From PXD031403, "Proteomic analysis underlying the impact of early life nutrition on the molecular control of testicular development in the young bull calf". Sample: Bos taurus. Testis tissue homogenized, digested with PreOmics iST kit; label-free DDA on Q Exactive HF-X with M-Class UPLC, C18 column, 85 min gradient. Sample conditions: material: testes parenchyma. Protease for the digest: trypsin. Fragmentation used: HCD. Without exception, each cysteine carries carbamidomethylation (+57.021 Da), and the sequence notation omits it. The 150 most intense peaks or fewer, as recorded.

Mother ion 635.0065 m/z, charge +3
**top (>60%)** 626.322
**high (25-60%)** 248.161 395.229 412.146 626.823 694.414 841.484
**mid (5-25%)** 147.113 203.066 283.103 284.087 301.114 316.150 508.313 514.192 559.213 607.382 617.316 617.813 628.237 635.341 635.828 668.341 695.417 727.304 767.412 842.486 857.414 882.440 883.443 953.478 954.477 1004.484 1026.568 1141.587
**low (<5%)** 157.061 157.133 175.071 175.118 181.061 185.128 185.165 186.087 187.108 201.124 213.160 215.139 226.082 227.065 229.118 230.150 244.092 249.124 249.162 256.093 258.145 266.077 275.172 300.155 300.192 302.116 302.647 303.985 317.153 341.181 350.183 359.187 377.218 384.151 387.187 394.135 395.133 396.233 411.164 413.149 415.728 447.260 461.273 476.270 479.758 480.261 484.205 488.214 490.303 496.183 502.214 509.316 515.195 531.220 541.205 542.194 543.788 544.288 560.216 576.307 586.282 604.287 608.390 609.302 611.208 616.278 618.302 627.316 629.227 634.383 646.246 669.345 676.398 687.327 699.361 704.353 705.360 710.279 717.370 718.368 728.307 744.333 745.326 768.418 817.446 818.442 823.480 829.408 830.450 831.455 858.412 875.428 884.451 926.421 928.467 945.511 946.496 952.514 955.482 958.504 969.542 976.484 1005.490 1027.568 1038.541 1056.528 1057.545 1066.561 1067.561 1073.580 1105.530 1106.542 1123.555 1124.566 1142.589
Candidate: HLHESLLQQLQDSVQK
Conf.: very likely, 90%
Competing matches: none in contention
Mods: none | Chemical formula: C82H135N25O27 | Precursor error: +0.9 ppm | Bond coverage: 10 of 15 | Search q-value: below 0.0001 | From protein: Nesprin-2 (SYNE2, F1MF78) | Taxon: Bos taurus | Residues the ladder does not order: H1-S5, S13-V14
Fragment assignments: 147.113 (y1), 717.370 (b6), 830.450 (b7), 817.446 (y7), 576.307 (y5), 704.353 (y6), 359.187 (b6^2), 479.758 (b8^2), 945.511 (y8), 687.327 (y6-NH3), 699.361 (b6-H2O), 461.273 (y4), 928.467 (y8-NH3), 543.788 (b9^2), 718.368 (b6 13C), 415.728 (b7^2), 604.287 (b5), 1056.528 (y9-NH3), 705.360 (y6 13C), 302.647 (b5^2), 544.288 (b9^2 13C), 350.183 (b6-H2O^2), 586.282 (b5-H2O), 958.504 (b8), 831.455 (b7 13C), 480.261 (b8^2 13C), 275.172 (y2), 258.145 (y2-NH3), 818.442 (y7 13C)
Probably mixed in: SDLADVCLFTK, charge 2, m/z 634.81; its peaks: 203.066 (b2), 248.161 (y2), 316.150 (b3), 387.187 (b4), 395.229 (y3), 502.214 (b5), 508.313 (y4), 668.341 (y5), 767.412 (y6), 882.440 (y7), 953.478 (y8), 1066.561 (y9)